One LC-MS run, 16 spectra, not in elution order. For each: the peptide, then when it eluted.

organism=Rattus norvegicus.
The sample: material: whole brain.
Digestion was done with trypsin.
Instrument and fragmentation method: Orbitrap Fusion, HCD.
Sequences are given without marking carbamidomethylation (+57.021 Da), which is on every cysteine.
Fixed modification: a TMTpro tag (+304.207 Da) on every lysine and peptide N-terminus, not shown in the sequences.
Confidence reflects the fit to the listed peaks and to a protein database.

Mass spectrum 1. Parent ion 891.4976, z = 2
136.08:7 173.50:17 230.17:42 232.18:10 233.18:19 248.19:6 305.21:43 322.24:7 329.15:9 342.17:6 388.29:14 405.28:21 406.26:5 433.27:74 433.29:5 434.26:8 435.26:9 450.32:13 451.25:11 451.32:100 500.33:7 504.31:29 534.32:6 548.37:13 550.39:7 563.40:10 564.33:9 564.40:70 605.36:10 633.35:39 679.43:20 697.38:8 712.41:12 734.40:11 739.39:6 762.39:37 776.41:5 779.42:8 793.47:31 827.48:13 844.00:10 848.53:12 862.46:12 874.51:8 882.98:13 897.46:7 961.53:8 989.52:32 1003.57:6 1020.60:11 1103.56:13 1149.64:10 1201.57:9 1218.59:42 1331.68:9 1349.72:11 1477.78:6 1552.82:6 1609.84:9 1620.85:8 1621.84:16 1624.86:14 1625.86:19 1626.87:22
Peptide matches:
1. QAEEQVNDLK | 0.99
Peak assignments: 451.32 y1 | 564.40 y2 | 679.43 y3 | 793.47 y4 | 1020.60 y6 | 1149.64 y7 | 1349.72 y9 | 433.27 b1 | 504.31 b2 | 633.35 b3 | 762.39 b4 | 989.52 b6 | 1103.56 b7 | 1218.59 b8 | 1331.68 b9 | 1003.57 y6-NH3 | 1201.57 b8-NH3 | 405.28 a1 | 605.36 a3 | 734.40 a4 | 961.53 a6 | 882.98 precursor-NH3 2+ | 329.15 internal-VND | 305.21 whole tag
Retention time: 36.9 min

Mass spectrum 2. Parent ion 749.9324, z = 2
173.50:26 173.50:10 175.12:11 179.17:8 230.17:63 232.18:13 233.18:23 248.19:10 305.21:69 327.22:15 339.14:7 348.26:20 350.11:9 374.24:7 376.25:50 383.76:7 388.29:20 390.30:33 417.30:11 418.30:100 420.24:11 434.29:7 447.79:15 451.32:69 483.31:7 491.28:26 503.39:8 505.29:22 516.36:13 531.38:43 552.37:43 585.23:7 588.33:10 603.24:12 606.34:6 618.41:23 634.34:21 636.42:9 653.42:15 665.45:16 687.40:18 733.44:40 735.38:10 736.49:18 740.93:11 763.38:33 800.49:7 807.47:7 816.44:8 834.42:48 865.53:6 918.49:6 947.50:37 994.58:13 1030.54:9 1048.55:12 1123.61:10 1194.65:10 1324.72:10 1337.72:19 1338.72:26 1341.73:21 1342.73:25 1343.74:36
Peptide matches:
1. AEEEALTK | 0.99
Peak assignments: 451.32 y1 | 552.37 y2 | 665.45 y3 | 736.49 y4 | 865.53 y5 | 994.58 y6 | 1123.61 y7 | 376.25 b1 | 505.29 b2 | 634.34 b3 | 763.38 b4 | 834.42 b5 | 947.50 b6 | 1048.55 b7 | 434.29 y1-NH3 | 1030.54 b7-H2O | 348.26 a1 | 606.34 a3 | 735.38 a4 | 740.93 precursor-H2O 2+ | 305.21 whole tag
Retention time: 34.5 min

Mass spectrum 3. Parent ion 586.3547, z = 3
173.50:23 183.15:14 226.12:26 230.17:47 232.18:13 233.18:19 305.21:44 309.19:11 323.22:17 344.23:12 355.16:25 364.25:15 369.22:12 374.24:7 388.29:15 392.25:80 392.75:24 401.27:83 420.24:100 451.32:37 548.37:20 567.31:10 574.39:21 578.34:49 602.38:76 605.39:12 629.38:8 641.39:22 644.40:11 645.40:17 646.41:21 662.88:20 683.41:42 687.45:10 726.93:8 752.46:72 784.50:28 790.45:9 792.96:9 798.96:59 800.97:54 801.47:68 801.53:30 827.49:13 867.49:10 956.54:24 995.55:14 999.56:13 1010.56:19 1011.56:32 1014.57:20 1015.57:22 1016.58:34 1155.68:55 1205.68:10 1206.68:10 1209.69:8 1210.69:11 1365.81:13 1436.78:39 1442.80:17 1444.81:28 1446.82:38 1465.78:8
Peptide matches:
1. SPLPQEPPRK | 0.98
Peak assignments: 451.32 y1 | 801.53 y4 | 401.27 y4 2+ | 1155.68 y7 | 578.34 y7 2+ | 1365.81 y9 | 683.41 y9 2+ | 392.25 b1 | 602.38 b3 | 827.49 b5 | 956.54 b6 | 687.45 y3-NH3 | 344.23 y3-NH3 2+ | 784.50 y4-NH3 | 392.75 y4-NH3 2+ | 364.25 a1 | 574.39 a3 | 355.16 internal-PQE | 305.21 whole tag
Retention time: 32.4 min

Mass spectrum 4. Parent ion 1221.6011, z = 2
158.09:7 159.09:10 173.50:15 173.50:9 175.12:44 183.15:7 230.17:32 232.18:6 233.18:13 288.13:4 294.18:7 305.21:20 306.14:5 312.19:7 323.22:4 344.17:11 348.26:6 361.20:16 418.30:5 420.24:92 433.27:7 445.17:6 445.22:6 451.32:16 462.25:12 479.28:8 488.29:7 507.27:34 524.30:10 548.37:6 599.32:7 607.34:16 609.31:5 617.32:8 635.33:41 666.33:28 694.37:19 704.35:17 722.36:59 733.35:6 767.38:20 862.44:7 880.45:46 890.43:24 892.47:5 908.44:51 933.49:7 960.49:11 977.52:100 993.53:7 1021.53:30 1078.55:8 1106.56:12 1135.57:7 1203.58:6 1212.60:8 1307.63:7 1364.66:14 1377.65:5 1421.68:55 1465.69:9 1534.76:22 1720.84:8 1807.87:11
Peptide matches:
1. DSQSWIGGSNEPLTGFTWR | 0.99
Peak assignments: 175.12 y1 | 361.20 y2 | 462.25 y3 | 609.31 y4 | 666.33 y5 | 767.38 y6 | 977.52 y8 | 1106.56 y9 | 1307.63 y11 | 1364.66 y12 | 1421.68 y13 | 1534.76 y14 | 1720.84 y15 | 1807.87 y16 | 420.24 b1 | 507.27 b2 | 635.33 b3 | 722.36 b4 | 908.44 b5 | 1021.53 b6 | 1078.55 b7 | 1135.57 b8 | 1465.69 b11 | 158.09 y1-NH3 | 344.17 y2-NH3 | 445.22 y3-NH3 | 960.49 y8-NH3 | 1203.58 y10-NH3 | 617.32 b3-H2O | 704.35 b4-H2O | 890.43 b5-H2O | 479.28 a2 | 607.34 a3 | 694.37 a4 | 880.45 a5 | 993.53 a6 | 1212.60 precursor-H2O 2+ | 288.13 internal-TW | 294.18 internal-PLT-H2O | 306.14 internal-TGF | 312.19 internal-PLT | 159.09 imm. W | 305.21 whole tag
Retention time: 91.1 min

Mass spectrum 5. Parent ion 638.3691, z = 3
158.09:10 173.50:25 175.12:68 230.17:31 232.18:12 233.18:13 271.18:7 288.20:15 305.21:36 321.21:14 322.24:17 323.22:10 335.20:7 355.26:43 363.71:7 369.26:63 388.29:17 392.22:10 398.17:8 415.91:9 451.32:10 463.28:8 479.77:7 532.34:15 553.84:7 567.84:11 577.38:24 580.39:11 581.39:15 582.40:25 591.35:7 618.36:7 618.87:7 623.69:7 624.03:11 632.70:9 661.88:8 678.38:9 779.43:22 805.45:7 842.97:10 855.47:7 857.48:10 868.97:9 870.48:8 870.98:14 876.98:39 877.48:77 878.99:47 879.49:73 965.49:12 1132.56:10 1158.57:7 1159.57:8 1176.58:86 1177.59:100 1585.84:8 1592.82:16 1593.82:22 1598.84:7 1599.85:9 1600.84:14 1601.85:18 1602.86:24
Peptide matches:
1. KPNGETSTTTIR | 0.99
Peak assignments: 175.12 y1 | 288.20 y2 | 591.35 y5 | 678.38 y6 | 779.43 y7 | 965.49 y9 | 1176.58 y11 | 369.26 b1 2+ | 567.84 b5 2+ | 618.36 b6 2+ | 661.88 b7 2+ | 158.09 y1-NH3 | 271.18 y2-NH3 | 1158.57 y11-H2O | 632.70 precursor-NH3 3+ | 398.17 internal-PNGE | 305.21 whole tag | 618.87 b6 2+ 13C | 1159.57 y11-H2O 13C | 1177.59 y11 13C
Retention time: 22.2 min

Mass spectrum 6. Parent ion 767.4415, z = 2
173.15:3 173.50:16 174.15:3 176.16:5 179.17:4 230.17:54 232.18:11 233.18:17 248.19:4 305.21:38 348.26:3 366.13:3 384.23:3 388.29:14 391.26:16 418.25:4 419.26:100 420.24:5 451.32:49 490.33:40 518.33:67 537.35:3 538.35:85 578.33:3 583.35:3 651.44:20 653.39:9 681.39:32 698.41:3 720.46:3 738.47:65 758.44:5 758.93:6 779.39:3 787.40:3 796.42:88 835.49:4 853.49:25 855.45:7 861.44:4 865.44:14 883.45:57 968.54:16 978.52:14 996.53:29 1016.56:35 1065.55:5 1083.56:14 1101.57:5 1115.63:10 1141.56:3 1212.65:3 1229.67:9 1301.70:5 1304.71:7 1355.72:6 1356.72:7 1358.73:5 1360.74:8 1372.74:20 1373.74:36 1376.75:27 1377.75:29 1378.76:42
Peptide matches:
1. NVYDSISK | 0.99
Peak assignments: 451.32 y1 | 538.35 y2 | 651.44 y3 | 738.47 y4 | 853.49 y5 | 1016.56 y6 | 1115.63 y7 | 419.26 b1 | 518.33 b2 | 681.39 b3 | 796.42 b4 | 883.45 b5 | 996.53 b6 | 1083.56 b7 | 720.46 y4-H2O | 835.49 y5-H2O | 779.39 b4-NH3 | 865.44 b5-H2O | 978.52 b6-H2O | 1065.55 b7-H2O | 391.26 a1 | 490.33 a2 | 653.39 a3 | 855.45 a5 | 968.54 a6 | 758.44 precursor-H2O 2+ | 758.93 precursor-NH3 2+ | 366.13 internal-YDS | 305.21 whole tag
Retention time: 43.6 min

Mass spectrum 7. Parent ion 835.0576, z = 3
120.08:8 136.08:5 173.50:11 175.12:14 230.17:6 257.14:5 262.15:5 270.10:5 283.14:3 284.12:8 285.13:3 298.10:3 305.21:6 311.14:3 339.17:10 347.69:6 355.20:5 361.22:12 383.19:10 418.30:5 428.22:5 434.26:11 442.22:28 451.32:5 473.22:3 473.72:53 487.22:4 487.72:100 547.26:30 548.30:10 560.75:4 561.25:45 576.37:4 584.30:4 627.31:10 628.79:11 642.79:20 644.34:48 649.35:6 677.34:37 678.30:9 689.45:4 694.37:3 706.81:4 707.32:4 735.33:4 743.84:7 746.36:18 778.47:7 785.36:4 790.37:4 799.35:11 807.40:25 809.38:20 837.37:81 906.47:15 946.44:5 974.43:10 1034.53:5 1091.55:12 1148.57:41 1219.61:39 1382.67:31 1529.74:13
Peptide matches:
1. ENECHFYAGGQVYPGEVSR | 0.99
Peak assignments: 175.12 y1 | 262.15 y2 | 361.22 y3 | 644.34 y6 | 807.40 y7 | 906.47 y8 | 1034.53 y9 | 1091.55 y10 | 1148.57 y11 | 1219.61 y12 | 1382.67 y13 | 1529.74 y14 | 434.26 b1 | 548.30 b2 | 677.34 b3 | 837.37 b4 | 974.43 b5 | 487.72 b5 2+ | 561.25 b6 2+ | 642.79 b7 2+ | 678.30 b8 2+ | 706.81 b9 2+ | 735.33 b10 2+ | 799.35 b11 2+ | 627.31 y6-NH3 | 790.37 y7-NH3 | 649.35 a3 | 809.38 a4 | 946.44 a5 | 257.14 internal-HF-CO | 270.10 internal-CH-CO | 283.14 internal-FY-CO | 284.12 internal-PGE | 285.13 internal-HF | 298.10 internal-CH | 311.14 internal-FY | 383.19 internal-PGEV | 120.08 imm. F | 136.08 imm. Y | 305.21 whole tag | 707.32 b9 2+ 13C
Retention time: 41.5 min

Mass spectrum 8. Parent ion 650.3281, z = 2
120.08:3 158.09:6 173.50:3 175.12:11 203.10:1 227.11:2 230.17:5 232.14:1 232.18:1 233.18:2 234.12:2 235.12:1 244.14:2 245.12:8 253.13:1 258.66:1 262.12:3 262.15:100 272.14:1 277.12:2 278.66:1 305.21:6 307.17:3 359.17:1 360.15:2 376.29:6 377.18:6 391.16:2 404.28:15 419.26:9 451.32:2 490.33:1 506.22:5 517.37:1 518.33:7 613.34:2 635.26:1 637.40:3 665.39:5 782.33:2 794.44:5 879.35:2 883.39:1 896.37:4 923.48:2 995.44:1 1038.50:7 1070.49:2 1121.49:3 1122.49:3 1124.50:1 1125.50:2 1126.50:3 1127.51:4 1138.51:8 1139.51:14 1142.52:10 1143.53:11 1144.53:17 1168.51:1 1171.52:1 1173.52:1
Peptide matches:
1. VNFEEDSR | 0.99
Peak assignments: 175.12 y1 | 262.15 y2 | 377.18 y3 | 506.22 y4 | 635.26 y5 | 782.33 y6 | 896.37 y7 | 404.28 b1 | 518.33 b2 | 665.39 b3 | 794.44 b4 | 923.48 b5 | 1038.50 b6 | 158.09 y1-NH3 | 244.14 y2-H2O | 245.12 y2-NH3 | 359.17 y3-H2O | 360.15 y3-NH3 | 879.35 y7-NH3 | 376.29 a1 | 490.33 a2 | 637.40 a3 | 234.12 internal-NF-CO | 262.12 internal-NF | 277.12 internal-FE | 391.16 internal-NFE | 120.08 imm. F | 305.21 whole tag
Retention time: 27.7 min

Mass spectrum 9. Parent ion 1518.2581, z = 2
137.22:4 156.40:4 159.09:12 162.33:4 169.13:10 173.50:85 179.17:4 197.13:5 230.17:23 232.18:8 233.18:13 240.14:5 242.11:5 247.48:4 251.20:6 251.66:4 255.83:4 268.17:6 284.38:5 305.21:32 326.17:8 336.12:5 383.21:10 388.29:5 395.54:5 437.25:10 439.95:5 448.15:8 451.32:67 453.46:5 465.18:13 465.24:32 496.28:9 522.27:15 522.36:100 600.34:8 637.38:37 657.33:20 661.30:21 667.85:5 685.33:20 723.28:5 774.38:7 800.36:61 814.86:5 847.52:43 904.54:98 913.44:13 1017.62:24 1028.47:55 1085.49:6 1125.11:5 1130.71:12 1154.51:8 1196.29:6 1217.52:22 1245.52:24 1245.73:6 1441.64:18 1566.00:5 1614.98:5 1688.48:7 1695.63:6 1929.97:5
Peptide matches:
1. CGYDLDGCPVWYDIIGPLDAK | 0.99
Peak assignments: 451.32 y1 | 522.36 y2 | 637.38 y3 | 847.52 y5 | 904.54 y6 | 1017.62 y7 | 1130.71 y8 | 1245.73 y9 | 465.24 b1 | 522.27 b2 | 685.33 b3 | 800.36 b4 | 913.44 b5 | 1028.47 b6 | 1085.49 b7 | 1245.52 b8 | 1441.64 b10 | 437.25 a1 | 657.33 a3 | 1217.52 a8 | 169.13 internal-PV-CO | 197.13 internal-PV | 268.17 internal-IGP | 326.17 internal-PLD | 336.12 internal-GYD | 383.21 internal-PVW | 465.18 internal-WYD | 661.30 internal-PVWYD | 774.38 internal-PVWYDI | 159.09 imm. W | 305.21 whole tag
Retention time: 98.1 min

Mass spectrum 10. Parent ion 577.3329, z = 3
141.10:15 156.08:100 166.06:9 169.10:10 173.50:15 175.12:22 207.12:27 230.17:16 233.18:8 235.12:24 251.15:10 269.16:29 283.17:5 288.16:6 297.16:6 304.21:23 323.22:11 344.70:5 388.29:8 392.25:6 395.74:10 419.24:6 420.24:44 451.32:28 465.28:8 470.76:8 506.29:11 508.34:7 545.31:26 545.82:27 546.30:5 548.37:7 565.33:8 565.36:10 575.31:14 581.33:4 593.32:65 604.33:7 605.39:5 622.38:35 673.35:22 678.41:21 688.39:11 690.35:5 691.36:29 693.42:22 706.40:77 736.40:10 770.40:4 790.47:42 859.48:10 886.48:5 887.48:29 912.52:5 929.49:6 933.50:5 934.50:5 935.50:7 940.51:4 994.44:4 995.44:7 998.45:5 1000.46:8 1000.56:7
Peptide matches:
1. SNSLPHPAGGGK | 0.99
Peak assignments: 451.32 y1 | 508.34 y2 | 565.36 y3 | 622.38 y4 | 693.42 y5 | 790.47 y6 | 395.74 y6 2+ | 392.25 b1 | 506.29 b2 | 593.32 b3 | 706.40 b4 | 940.51 b6 | 470.76 b6 2+ | 575.31 b3-H2O | 688.39 b4-H2O | 565.33 a3 | 678.41 a4 | 912.52 a6
Retention time: 24.5 min

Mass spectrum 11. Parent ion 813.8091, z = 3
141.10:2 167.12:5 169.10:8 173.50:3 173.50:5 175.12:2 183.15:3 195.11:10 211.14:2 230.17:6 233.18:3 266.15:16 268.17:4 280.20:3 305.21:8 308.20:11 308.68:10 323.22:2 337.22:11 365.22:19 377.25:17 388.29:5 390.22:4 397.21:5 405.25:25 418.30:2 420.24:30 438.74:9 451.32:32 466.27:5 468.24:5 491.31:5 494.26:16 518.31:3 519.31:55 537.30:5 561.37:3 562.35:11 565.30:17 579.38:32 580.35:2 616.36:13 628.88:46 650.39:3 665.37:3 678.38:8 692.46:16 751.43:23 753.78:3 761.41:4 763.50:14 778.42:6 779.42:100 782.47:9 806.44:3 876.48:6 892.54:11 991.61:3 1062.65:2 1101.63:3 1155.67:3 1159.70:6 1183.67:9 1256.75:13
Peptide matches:
1. DVPYPPPLPPAVEAIQK | 0.99
Peak assignments: 451.32 y1 | 579.38 y2 | 692.46 y3 | 763.50 y4 | 892.54 y5 | 991.61 y6 | 1062.65 y7 | 1159.70 y8 | 580.35 y8 2+ | 1256.75 y9 | 628.88 y9 2+ | 782.47 y12 2+ | 420.24 b1 | 519.31 b2 | 616.36 b3 | 779.42 b4 | 876.48 b5 | 1183.67 b8 | 561.37 y2-H2O | 562.35 y2-NH3 | 761.41 b4-H2O | 491.31 a2 | 751.43 a4 | 1155.67 a8 | 141.10 internal-PA-CO | 167.12 internal-PP-CO | 169.10 internal-PA | 183.15 internal-PL-CO | 195.11 internal-PP | 211.14 internal-PL | 266.15 internal-PPA | 268.17 internal-PAV | 308.20 internal-PPL | 365.22 internal-PPAV | 397.21 internal-PAVE | 405.25 internal-PPPL | 468.24 internal-PAVEA | 494.26 internal-PPAVE | 565.30 internal-PPAVEA | 665.37 internal-PYPPPL | 305.21 whole tag
Retention time: 92.4 min

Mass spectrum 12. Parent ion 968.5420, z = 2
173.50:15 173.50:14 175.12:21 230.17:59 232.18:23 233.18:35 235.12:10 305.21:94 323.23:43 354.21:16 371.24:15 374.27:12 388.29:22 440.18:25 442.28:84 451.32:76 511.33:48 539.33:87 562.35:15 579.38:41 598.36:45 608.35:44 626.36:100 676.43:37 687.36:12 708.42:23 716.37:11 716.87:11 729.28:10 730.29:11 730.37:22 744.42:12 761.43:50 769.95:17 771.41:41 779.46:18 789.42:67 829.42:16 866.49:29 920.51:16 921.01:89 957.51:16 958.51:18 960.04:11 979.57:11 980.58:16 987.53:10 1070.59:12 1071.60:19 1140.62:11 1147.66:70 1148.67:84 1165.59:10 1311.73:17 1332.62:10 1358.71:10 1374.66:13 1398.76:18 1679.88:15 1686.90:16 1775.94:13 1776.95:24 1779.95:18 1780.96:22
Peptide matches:
1. PHSYPALSAEQK | 0.99
Peak assignments: 451.32 y1 | 579.38 y2 | 708.42 y3 | 779.46 y4 | 866.49 y5 | 979.57 y6 | 1147.66 y8 | 539.33 b2 | 626.36 b3 | 789.42 b4 | 957.51 b6 | 1070.59 b7 | 562.35 y2-NH3 | 608.35 b3-H2O | 771.41 b4-H2O | 374.27 a1 | 511.33 a2 | 598.36 a3 | 761.43 a4 | 305.21 whole tag | 958.51 b6 13C | 1148.67 y8 13C
Retention time: 35.0 min

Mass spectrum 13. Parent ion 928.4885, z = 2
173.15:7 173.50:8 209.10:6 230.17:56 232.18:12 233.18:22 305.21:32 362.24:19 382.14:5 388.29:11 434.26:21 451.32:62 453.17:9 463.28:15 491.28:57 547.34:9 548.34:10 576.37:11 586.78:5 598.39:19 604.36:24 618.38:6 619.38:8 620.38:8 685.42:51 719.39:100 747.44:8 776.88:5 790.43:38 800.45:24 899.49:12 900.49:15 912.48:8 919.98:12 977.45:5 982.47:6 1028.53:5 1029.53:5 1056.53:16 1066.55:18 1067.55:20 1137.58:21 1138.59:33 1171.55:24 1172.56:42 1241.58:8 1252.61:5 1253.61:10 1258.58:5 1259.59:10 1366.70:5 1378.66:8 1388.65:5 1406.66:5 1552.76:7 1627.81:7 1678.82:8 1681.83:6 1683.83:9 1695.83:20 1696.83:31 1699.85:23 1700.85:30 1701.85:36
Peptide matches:
1. GEIDAHEDSFK | 0.99
Peak assignments: 451.32 y1 | 598.39 y2 | 685.42 y3 | 800.45 y4 | 1066.55 y6 | 1137.58 y7 | 1252.61 y8 | 362.24 b1 | 491.28 b2 | 604.36 b3 | 719.39 b4 | 790.43 b5 | 1056.53 b7 | 1171.55 b8 | 1258.58 b9 | 463.28 a2 | 576.37 a3 | 1028.53 a7 | 919.98 precursor-NH3 2+ | 209.10 internal-AH | 382.14 internal-HED | 453.17 internal-DAHE | 305.21 whole tag | 1029.53 a7 13C | 1067.55 y6 13C
Retention time: 35.2 min

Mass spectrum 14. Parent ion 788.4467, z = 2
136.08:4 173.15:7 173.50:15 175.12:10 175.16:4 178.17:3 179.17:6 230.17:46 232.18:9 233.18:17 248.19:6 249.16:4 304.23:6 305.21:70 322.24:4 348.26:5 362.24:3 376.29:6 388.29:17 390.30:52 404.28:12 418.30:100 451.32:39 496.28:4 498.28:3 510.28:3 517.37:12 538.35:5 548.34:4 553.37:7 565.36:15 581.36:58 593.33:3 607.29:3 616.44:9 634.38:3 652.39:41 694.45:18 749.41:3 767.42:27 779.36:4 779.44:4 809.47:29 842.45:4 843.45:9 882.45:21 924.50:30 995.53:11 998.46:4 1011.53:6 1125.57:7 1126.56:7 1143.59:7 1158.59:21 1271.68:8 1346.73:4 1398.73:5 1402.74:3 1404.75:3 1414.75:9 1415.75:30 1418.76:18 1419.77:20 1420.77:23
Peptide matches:
1. IYIDDSNK | 0.99
Peak assignments: 451.32 y1 | 565.36 y2 | 652.39 y3 | 767.42 y4 | 882.45 y5 | 995.53 y6 | 1158.59 y7 | 418.30 b1 | 581.36 b2 | 694.45 b3 | 809.47 b4 | 924.50 b5 | 1011.53 b6 | 1125.57 b7 | 548.34 y2-NH3 | 634.38 y3-H2O | 749.41 y4-H2O | 390.30 a1 | 553.37 a2 | 779.44 precursor-H2O 2+ | 136.08 imm. Y | 305.21 whole tag
Retention time: 47.7 min

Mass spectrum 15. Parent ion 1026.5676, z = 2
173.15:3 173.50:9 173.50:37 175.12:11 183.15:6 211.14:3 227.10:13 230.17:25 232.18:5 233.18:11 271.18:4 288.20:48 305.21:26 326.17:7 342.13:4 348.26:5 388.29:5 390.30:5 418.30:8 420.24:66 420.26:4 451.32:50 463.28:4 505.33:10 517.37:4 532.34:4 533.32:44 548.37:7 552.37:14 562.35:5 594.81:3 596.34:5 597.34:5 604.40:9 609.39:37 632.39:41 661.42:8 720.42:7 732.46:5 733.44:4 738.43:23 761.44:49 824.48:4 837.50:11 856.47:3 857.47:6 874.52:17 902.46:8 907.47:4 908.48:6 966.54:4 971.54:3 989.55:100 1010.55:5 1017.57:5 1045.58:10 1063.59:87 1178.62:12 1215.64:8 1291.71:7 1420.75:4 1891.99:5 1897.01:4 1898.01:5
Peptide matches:
1. DLVELDPEVEGTK | 0.99
Peak assignments: 451.32 y1 | 552.37 y2 | 609.39 y3 | 738.43 y4 | 837.50 y5 | 966.54 y6 | 1063.59 y7 | 1178.62 y8 | 1291.71 y9 | 1420.75 y10 | 420.24 b1 | 533.32 b2 | 632.39 b3 | 761.44 b4 | 874.52 b5 | 989.55 b6 | 1215.64 b8 | 720.42 y4-H2O | 1045.58 y7-H2O | 971.54 b6-H2O | 505.33 a2 | 604.40 a3 | 733.44 a4 | 1017.57 precursor-H2O 2+ | 227.10 internal-PE | 326.17 internal-LDP | 342.13 internal-DPE | 305.21 whole tag
Retention time: 75.9 min

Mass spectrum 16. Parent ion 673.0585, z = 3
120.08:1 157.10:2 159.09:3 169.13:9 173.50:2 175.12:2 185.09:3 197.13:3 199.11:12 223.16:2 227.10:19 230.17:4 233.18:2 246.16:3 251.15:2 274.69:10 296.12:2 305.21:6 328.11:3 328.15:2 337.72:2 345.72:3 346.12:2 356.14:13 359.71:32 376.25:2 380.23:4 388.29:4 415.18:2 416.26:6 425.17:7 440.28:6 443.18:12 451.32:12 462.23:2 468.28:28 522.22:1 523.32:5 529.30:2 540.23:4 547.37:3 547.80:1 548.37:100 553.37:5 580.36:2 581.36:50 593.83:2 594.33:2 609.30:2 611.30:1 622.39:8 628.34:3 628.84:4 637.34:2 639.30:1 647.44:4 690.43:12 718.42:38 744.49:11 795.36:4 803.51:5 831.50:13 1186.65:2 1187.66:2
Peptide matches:
1. YIHLPEESPVPK | 0.99
Peak assignments: 451.32 y1 | 548.37 y2 | 274.69 y2 2+ | 647.44 y3 | 744.49 y4 | 468.28 b1 | 581.36 b2 | 718.42 b3 | 359.71 b3 2+ | 831.50 b4 | 416.26 b4 2+ | 529.30 b6 2+ | 593.83 b7 2+ | 637.34 b8 2+ | 628.34 b8-H2O 2+ | 440.28 a1 | 553.37 a2 | 690.43 a3 | 803.51 a4 | 157.10 internal-SP-CO | 169.13 internal-PV-CO | 185.09 internal-SP | 197.13 internal-PV | 199.11 internal-PE-CO | 223.16 internal-IH-CO | 227.10 internal-PE | 251.15 internal-IH | 328.11 internal-EES-H2O | 346.12 internal-EES | 356.14 internal-PEE | 443.18 internal-PEES | 540.23 internal-PEESP | 639.30 internal-PEESPV | 305.21 whole tag | 594.33 b7 2+ 13C | 628.84 b8-H2O 2+ 13C
Retention time: 67.1 min